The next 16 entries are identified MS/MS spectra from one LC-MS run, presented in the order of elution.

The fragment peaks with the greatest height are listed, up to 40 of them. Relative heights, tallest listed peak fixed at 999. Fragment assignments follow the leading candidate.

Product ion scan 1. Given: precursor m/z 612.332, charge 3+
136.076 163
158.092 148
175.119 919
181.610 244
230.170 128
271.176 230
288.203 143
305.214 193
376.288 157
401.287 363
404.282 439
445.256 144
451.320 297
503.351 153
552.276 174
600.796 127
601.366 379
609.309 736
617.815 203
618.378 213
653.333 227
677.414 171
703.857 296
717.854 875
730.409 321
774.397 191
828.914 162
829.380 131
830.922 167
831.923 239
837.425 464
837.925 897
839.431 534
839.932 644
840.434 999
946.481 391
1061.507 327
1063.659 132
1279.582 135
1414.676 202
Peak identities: 175.12 y1 | 717.85 b10++ | 609.31 y10++ | 404.28 b1 | 946.48 y8 | 601.37 y5 | 401.29 y3 | 1061.51 y9 | 730.41 y6 | 271.18 y2-NH3 | 653.33 b9++ | 618.38 b3 | 617.82 b8++ | 1414.68 y12-NH3 | 305.21 tag ion | 774.40 b11++ | 376.29 a1 | 503.35 b2 | 158.09 y1-NH3 | 445.26 b5++ | 288.20 y2 | 600.80 y10-NH3++
Top candidate: [+304.2071]-VVDRDSEEAEIIR
Match probability: 0.99
Next best: none found
Matched intensity: 54% | Neutral mass: 1833.974 Da

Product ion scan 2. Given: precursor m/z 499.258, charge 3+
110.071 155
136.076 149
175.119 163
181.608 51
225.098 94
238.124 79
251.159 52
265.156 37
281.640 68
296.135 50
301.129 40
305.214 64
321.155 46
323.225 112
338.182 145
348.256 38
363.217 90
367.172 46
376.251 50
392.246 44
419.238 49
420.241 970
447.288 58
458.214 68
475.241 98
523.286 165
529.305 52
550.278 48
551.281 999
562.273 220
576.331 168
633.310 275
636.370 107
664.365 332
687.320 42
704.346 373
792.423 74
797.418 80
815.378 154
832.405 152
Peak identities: 551.28 b2 | 420.24 b1 | 704.35 y6 | 664.37 b3 | 633.31 y5 | 562.27 y4 | 523.29 a2 | 175.12 y1 | 110.07 imm. H | 815.38 y7-NH3 | 832.41 y7 | 136.08 imm. Y | 338.18 y2 | 636.37 a3 | 475.24 y3 | 225.10 internal-SH | 238.12 y3++ | 792.42 b4 | 281.64 y4++ | 458.21 y3-NH3 | 305.21 tag ion | 296.14 internal-ASH | 321.16 y2-NH3 | 367.17 internal-AASH | 392.25 a1 | 687.32 y6-NH3 | 301.13 internal-HY
Top candidate: [+304.2071]-DMLQAASHYR
Match probability: 0.99
Next best: none found
Matched intensity: 85% | Neutral mass: 1494.752 Da

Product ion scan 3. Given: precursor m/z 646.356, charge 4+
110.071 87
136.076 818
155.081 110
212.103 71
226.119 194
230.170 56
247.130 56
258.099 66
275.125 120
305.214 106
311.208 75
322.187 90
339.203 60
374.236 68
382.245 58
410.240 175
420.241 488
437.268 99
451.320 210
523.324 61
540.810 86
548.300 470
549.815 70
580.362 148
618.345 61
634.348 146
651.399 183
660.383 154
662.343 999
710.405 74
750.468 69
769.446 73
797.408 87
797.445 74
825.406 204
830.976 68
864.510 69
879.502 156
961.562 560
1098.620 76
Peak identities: 662.34 b3 | 136.08 imm. Y | 961.56 y6 | 420.24 b1 | 548.30 b2 | 451.32 y1 | 825.41 b4 | 226.12 internal-PGA | 651.40 y3 | 410.24 internal-PGAIA | 879.50 y14++ | 580.36 y2 | 634.35 a3 | 275.13 internal-HH | 155.08 internal-PG | 305.21 tag ion | 322.19 internal-AIH | 110.07 imm. H | 797.41 a4 | 540.81 y7-H2O++ | 1098.62 y7 | 710.41 y10++ | 212.10 internal-PN | 549.82 y7++ | 750.47 y4 | 864.51 y5 | 830.98 y13++ | 618.35 y8++ | 523.32 internal-PGAIAI | 339.20 internal-PGAI | 247.13 internal-HH-CO
Top candidate: [+304.2071]-DQNYPGAIAIHHPNVAEK[+304.2071]
Match probability: 0.99
Next best: none found
Matched intensity: 90% | Neutral mass: 2581.395 Da

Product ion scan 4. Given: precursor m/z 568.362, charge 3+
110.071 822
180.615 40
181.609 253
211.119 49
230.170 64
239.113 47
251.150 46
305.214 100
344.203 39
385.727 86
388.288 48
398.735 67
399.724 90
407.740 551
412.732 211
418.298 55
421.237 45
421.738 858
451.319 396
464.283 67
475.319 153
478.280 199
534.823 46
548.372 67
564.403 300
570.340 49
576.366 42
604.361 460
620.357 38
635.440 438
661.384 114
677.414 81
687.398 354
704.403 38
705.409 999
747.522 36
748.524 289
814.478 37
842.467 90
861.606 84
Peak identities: 705.41 b4 | 421.74 b5++ | 110.07 imm. H | 604.36 b3 | 635.44 y3 | 451.32 y1 | 687.40 b4-H2O | 564.40 y2 | 748.52 y4 | 412.73 b5-H2O++ | 478.28 b6++ | 475.32 b2 | 305.21 tag ion | 842.47 b5 | 861.61 y5 | 677.41 a4 | 570.34 b8++ | 211.12 internal-TH-CO | 239.11 internal-TH | 534.82 b7++ | 251.15 internal-HL | 576.37 a3 | 814.48 a5
Top candidate: [+304.2071]-GLETHLIALK[+304.2071]
Match probability: 0.98
Next best: none found
Matched intensity: 78% | Neutral mass: 1702.064 Da

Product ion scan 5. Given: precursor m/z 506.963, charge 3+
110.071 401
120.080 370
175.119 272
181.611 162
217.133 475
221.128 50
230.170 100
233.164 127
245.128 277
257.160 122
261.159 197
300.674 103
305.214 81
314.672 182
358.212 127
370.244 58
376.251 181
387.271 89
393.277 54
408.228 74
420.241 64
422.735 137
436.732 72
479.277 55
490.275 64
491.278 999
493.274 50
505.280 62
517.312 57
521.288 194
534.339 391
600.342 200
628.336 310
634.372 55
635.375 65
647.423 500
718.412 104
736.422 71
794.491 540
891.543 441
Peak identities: 491.28 b2 | 794.49 y6 | 647.42 y5 | 217.13 internal-PF-CO | 891.54 y7 | 110.07 imm. H | 534.34 y4 | 120.08 imm. F | 628.34 b3 | 245.13 internal-PF | 175.12 y1 | 600.34 a3 | 261.16 internal-FL | 314.67 b3++ | 376.25 b1 | 233.16 internal-FL-CO | 358.21 internal-PFL | 387.27 y3 | 305.21 tag ion | 408.23 internal-FLF | 436.73 b5++ | 505.28 internal-PFLF | 370.24 y3-NH3 | 517.31 y4-NH3 | 493.27 b6++
Top candidate: [+304.2071]-ADHPFLFVIR
Match probability: 0.99
Next best: none found
Matched intensity: 82% | Neutral mass: 1517.867 Da

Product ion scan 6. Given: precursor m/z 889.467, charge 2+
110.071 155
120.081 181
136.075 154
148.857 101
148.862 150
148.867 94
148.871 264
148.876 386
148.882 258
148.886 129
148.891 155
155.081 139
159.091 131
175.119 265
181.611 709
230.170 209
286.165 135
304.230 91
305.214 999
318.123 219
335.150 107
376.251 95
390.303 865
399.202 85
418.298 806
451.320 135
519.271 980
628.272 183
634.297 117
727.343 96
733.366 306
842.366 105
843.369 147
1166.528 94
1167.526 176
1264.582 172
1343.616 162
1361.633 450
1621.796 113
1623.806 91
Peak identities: 305.21 tag ion | 519.27 y4 | 390.30 a1 | 418.30 b1 | 733.37 y6 | 175.12 y1 | 318.12 y2-NH3 | 628.27 internal-PPGFND | 120.08 imm. F | 1343.62 y12-NH3 | 155.08 internal-PG | 634.30 y5 | 335.15 y2 | 1166.53 y10 | 399.20 internal-PPGF
Top candidate: [+304.2071]-LPPGFNDVDALC[+57.0215]R
Match probability: 0.99
Next best: none found
Matched intensity: 54% | Neutral mass: 1776.919 Da

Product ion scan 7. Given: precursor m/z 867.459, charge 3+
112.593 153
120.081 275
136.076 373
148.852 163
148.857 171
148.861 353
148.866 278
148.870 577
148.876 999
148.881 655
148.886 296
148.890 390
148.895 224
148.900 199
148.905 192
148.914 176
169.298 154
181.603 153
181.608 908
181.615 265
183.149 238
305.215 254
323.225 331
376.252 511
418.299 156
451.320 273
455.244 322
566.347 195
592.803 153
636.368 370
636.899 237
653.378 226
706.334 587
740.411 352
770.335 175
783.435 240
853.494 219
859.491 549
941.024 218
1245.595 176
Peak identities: 376.25 b1 | 136.08 imm. Y | 636.37 b3 | 740.41 y4 | 120.08 imm. F | 451.32 y1 | 305.22 tag ion | 783.44 b4 | 653.38 y3 | 853.49 y5 | 566.35 y2
Top candidate: [+304.2071]-APYFSGSSTFSPTILSSDK[+304.2071]
Match probability: 0.90
Next best: none found
Matched intensity: 26% | Neutral mass: 2599.355 Da

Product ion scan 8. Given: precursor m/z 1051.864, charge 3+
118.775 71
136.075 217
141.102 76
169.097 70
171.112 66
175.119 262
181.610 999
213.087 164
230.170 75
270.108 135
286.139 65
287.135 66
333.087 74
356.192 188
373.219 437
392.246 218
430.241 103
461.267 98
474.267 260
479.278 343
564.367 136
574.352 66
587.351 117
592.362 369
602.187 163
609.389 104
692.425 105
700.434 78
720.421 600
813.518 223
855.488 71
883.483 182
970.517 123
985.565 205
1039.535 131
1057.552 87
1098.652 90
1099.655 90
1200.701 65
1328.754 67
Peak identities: 720.42 b4 | 373.22 y3 | 592.36 b3 | 479.28 b2 | 175.12 y1 | 474.27 y4 | 813.52 y7 | 392.25 b1 | 136.08 imm. Y | 985.57 y9 | 356.19 y3-NH3 | 883.48 b5 | 213.09 internal-PD | 602.19 internal-PDGC[+57.0215]GD | 564.37 a3 | 270.11 internal-PDG | 1039.54 b7-H2O | 970.52 b6 | 587.35 y5 | 692.43 a4 | 461.27 b2-H2O | 1099.66 y10 iso1 | 1098.65 y10 | 1057.55 b7 | 700.43 y6 | 141.10 internal-PA-CO | 333.09 internal-DGC[+57.0215] | 855.49 a5 | 169.10 internal-PA | 171.11 internal-LG | 574.35 b3-H2O | 286.14 internal-LGD
Top candidate: [+304.2071]-SSLQYSSPAPDGC[+57.0215]GDQTLGDLLLTPTR
Match probability: 0.99
Next best: none found
Matched intensity: 78% | Neutral mass: 3152.570 Da

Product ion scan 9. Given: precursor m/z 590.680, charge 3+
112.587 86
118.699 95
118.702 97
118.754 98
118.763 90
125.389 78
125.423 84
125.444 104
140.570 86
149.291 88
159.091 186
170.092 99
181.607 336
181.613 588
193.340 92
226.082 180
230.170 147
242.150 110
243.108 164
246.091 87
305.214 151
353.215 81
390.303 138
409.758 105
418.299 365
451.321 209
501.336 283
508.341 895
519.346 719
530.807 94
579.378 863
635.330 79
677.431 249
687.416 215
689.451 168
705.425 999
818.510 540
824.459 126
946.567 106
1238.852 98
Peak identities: 705.43 b3 | 508.34 y2 | 579.38 y3 | 519.35 b2 | 818.51 b4 | 418.30 b1 | 501.34 b2-H2O | 677.43 a3 | 687.42 b3-H2O | 451.32 y1 | 159.09 imm. W | 243.11 internal-QN | 305.21 tag ion | 390.30 a1 | 824.46 y5 | 242.15 internal-LQ | 946.57 b5 | 246.09 internal-NM
Top candidate: [+304.2071]-LTWLQNMAGK[+304.2071]
Match probability: 0.99
Next best: none found
Matched intensity: 68% | Neutral mass: 1769.018 Da

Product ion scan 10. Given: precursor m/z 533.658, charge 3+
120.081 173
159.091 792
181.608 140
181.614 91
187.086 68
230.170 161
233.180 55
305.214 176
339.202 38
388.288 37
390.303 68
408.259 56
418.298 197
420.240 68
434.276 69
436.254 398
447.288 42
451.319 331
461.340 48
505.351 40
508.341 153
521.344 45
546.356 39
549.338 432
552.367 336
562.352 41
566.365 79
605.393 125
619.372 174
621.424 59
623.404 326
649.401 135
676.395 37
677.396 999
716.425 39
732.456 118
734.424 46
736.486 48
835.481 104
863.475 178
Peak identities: 677.40 b3 | 159.09 imm. W | 549.34 b2 | 436.25 b1 | 552.37 y2 | 451.32 y1 | 623.40 y3 | 863.48 b4 | 305.21 tag ion | 649.40 a3 | 605.39 y3-H2O | 835.48 a4 | 408.26 a1 | 736.49 y4 | 521.34 a2
Top candidate: [+304.2071]-MLQWLATK[+304.2071]
Match probability: 0.99
Next best: none found
Matched intensity: 68% | Neutral mass: 1597.952 Da

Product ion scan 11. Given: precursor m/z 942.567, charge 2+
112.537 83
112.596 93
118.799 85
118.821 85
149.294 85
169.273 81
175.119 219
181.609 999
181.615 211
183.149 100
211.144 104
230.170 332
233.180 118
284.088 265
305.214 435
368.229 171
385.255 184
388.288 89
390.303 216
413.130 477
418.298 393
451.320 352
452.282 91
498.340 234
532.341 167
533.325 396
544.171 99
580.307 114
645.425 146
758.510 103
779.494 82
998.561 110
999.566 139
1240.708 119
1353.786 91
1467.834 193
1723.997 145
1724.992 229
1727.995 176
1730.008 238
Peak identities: 305.21 tag ion | 418.30 b1 | 498.34 y4 | 175.12 y1 | 390.30 a1 | 385.26 y3 | 368.23 y3-NH3 | 532.34 b2 | 645.43 b3 | 998.56 y9 | 758.51 b4
Top candidate: [+304.2071]-LNLLQGQVSELPLR
Match probability: 0.99
Next best: none found
Matched intensity: 30% | Neutral mass: 1883.119 Da

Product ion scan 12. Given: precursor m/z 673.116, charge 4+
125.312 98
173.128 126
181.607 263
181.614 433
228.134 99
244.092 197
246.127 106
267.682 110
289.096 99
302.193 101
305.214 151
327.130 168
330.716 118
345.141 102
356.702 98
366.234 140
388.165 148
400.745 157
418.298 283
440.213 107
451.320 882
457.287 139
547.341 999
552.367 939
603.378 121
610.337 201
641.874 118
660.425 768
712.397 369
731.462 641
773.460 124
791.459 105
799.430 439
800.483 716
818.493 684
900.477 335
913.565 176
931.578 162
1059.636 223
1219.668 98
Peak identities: 547.34 b2 | 552.37 y2 | 451.32 y1 | 660.43 b3 | 800.48 b5-H2O | 818.49 b5 | 731.46 b4 | 799.43 y4 | 712.40 y3 | 900.48 y5 | 418.30 b1 | 1059.64 b7 | 244.09 internal-NE | 913.57 b6-H2O | 327.13 internal-NET-H2O | 931.58 b6 | 305.21 tag ion | 388.17 internal-C[+57.0215]LN | 267.68 y2-H2O++ | 345.14 internal-NET | 228.13 internal-LN | 289.10 internal-QC[+57.0215] | 1219.67 b8 | 356.70 y3++
Top candidate: [+304.2071]-LELASLQC[+57.0215]LNETLTSC[+57.0215]TK[+304.2071]
Match probability: 0.99
Next best: none found
Matched intensity: 78% | Neutral mass: 2688.435 Da

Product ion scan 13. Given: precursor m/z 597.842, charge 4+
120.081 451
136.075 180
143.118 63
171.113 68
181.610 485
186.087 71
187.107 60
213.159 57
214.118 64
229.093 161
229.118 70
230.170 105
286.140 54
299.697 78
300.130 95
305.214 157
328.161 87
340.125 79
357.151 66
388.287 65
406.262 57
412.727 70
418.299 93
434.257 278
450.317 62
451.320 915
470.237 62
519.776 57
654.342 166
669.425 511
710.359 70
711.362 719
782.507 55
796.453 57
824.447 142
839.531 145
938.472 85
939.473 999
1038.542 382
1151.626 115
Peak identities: 939.47 b6 | 451.32 y1 | 711.36 b4 | 669.43 y3 | 120.08 imm. F | 1038.54 b7 | 434.26 b1 | 136.08 imm. Y | 654.34 b3 | 229.09 internal-NN | 305.21 tag ion | 839.53 y5 | 824.45 b5 | 1151.63 b8 | 300.13 internal-NNA | 328.16 internal-VNN | 299.70 y2++ | 186.09 internal-NA | 229.12 internal-LD | 171.11 internal-GL | 357.15 internal-NNAG | 214.12 internal-VN | 143.12 internal-GL-CO | 213.16 internal-VL | 406.26 a1 | 796.45 a5 | 782.51 y4 | 286.14 internal-GLD
Top candidate: [+304.2071]-EYGGLDVLVNNAGIAFK[+304.2071]
Match probability: 0.99
Next best: none found
Matched intensity: 83% | Neutral mass: 2387.339 Da

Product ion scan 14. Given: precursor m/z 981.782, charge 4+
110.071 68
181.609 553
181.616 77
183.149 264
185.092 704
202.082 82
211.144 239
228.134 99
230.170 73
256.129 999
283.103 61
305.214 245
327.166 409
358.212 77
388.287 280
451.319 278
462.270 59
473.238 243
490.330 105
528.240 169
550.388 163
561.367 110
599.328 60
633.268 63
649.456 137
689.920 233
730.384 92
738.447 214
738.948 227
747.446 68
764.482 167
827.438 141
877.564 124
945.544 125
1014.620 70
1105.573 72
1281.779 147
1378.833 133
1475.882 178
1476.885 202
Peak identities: 256.13 b3 | 185.09 b2 | 327.17 b4 | 451.32 y1 | 183.15 internal-LP-CO | 305.21 tag ion | 473.24 internal-PLFD | 211.14 internal-LP | 689.92 y10++ | 738.95 y11++ iso1 | 738.45 y11++ | 1476.89 y11 iso1 | 1475.88 y11 | 528.24 b6 | 764.48 y4 | 550.39 y2 | 1281.78 y9 | 649.46 y3 | 1378.83 y10 | 945.54 internal-PTWAGK[+304.2071] | 877.56 y5 | 561.37 internal-AGK[+304.2071] | 490.33 internal-GK[+304.2071] | 228.13 a3 | 202.08 internal-NS | 358.21 internal-PLF | 1014.62 y6 | 110.07 imm. H | 747.45 internal-WAGK[+304.2071] | 633.27 internal-PLFDC[+57.0215] | 599.33 internal-PPPGLH | 462.27 internal-PPPGL
Top candidate: [+42.0106]-AAAANSGSSLPLFDC[+57.0215]PTWAGK[+304.2071]PPPGLHLDVVK[+304.2071]
Match probability: 0.90
Next best: none found
Matched intensity: 83% | Neutral mass: 3923.099 Da

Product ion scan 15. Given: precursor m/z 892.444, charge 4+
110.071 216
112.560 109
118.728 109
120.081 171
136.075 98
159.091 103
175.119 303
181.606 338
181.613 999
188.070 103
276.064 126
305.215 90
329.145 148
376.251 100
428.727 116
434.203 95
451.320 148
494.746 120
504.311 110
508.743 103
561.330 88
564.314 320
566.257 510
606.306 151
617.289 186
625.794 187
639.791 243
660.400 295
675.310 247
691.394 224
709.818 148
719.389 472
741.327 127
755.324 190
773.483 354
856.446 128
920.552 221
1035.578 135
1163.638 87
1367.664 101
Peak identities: 566.26 b7++ | 719.39 b4 | 175.12 y1 | 675.31 b9++ | 639.79 b8++ | 691.39 a4 | 110.07 imm. H | 755.32 b10++ | 617.29 y5 | 120.08 imm. F | 606.31 b3 | 856.45 b5 | 428.73 b5++ | 508.74 b6++ | 136.08 imm. Y | 305.22 tag ion | 1163.64 y7
Top candidate: [+304.2071]-DEGLHC[+57.0215]DFAC[+57.0215]LMFQYLVNK[+304.2071]PSEER
Match probability: 0.90
Next best: none found
Matched intensity: 44% | Neutral mass: 3565.747 Da

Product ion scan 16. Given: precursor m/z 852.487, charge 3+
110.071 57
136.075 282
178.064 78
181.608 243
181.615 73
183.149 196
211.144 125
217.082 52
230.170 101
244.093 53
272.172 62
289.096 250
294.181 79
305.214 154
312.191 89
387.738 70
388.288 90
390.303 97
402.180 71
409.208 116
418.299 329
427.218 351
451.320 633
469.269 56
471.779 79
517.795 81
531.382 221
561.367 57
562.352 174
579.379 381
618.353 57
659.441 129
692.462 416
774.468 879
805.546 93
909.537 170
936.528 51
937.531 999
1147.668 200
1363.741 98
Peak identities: 937.53 b5 | 774.47 b4 | 451.32 y1 | 692.46 y3 | 579.38 y2 | 427.22 internal-PITD | 418.30 b1 | 136.08 imm. Y | 289.10 internal-C[+57.0215]Q | 531.38 b2 | 1147.67 b7 | 183.15 internal-PI-CO | 562.35 y2-NH3 | 909.54 a5 | 305.21 tag ion | 659.44 b3 | 211.14 internal-PI | 1363.74 b9 | 390.30 a1 | 805.55 y4 | 312.19 internal-PIT | 294.18 internal-PIT-H2O | 402.18 internal-C[+57.0215]QI | 561.37 y2-H2O | 244.09 internal-QD | 217.08 internal-TD
Top candidate: [+304.2071]-LLQDYPITDVC[+57.0215]QILQK[+304.2071]
Match probability: 0.99
Next best: none found
Matched intensity: 84% | Neutral mass: 2554.439 Da

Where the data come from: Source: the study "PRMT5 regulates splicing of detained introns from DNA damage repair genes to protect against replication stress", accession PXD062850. Source organism: Homo sapiens. Sample details: material: Merkel cell carcinoma cells. Digestion: trypsin. Spectra from Orbitrap Eclipse, fragmentation method HCD.